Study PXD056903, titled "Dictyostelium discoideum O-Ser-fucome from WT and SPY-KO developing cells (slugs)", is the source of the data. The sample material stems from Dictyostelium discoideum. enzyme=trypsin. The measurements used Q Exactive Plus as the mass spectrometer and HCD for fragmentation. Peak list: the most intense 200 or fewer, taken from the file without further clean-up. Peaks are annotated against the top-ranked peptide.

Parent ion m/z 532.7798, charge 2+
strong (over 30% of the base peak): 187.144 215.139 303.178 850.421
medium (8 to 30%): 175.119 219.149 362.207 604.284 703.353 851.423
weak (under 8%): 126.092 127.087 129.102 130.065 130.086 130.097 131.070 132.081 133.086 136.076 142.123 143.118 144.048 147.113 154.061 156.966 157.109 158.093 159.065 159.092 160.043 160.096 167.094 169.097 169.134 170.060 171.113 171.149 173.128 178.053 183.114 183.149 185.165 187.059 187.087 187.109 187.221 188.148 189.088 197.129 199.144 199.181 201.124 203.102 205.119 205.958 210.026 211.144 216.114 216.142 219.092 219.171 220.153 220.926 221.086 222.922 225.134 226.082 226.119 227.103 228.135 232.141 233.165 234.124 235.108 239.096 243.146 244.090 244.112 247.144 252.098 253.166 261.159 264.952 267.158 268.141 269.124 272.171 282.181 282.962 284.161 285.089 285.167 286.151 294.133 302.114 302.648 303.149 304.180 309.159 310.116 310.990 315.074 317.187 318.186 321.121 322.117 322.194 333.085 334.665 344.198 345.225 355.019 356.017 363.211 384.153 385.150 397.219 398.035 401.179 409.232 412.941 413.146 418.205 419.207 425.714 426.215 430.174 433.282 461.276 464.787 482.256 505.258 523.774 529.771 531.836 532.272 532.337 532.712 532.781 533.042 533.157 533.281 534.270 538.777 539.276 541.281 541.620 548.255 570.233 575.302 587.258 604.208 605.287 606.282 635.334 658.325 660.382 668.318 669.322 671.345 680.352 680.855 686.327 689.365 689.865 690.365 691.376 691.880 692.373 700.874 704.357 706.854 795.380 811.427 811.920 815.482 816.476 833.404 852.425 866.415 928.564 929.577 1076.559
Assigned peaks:
* 157.109 = y1-H2O
* 158.093 = y1-NH3
* 159.092 = imm. W
* 160.096 = imm. W 13C
* 175.119 = y1
* 187.144 = a2
* 188.148 = a2 13C
* 197.129 = b2-H2O
* 215.139 = b2
* 216.142 = b2 13C
* 219.149 = internal-FV-CO
* 220.153 = internal-FV-CO 13C
* 233.165 = internal-IF-CO
* 247.144 = internal-FV
* 261.159 = internal-IF
* 285.167 = y2-H2O
* 286.151 = y2-NH3
* 294.133 = y4-NH3²⁺
* 302.114 = internal-WD
* 302.648 = y4²⁺
* 303.178 = y2
* 304.180 = y2 13C
* 344.198 = b3-H2O
* 362.207 = b3
* 363.211 = b3 13C
* 401.179 = y3-NH3
* 418.205 = y3
* 419.207 = y3 13C
* 425.714 = y6²⁺
* 426.215 = y6²⁺ 13C
* 430.174 = internal-WDQ
* 433.282 = a4
* 461.276 = b4
* 482.256 = y7²⁺
* 523.774 = precursor-H2O²⁺
* 532.781 = precursor²⁺
* 533.281 = precursor²⁺ 13C
* 548.255 = internal-FVWD
* 587.258 = y4-NH3
* 604.284 = y4
* 605.287 = y4 13C
* 686.327 = y5-NH3
* 703.353 = y5
* 704.357 = y5 13C
* 850.421 = y6
* 851.423 = y6 13C
* 852.425 = y6 13C2
Peptide call: TIFVWDQR
Confidence: 99%
PTMs: none; Error: -0.0 ppm; Intensity explained: 78%; Cleavages seen: 7 of 7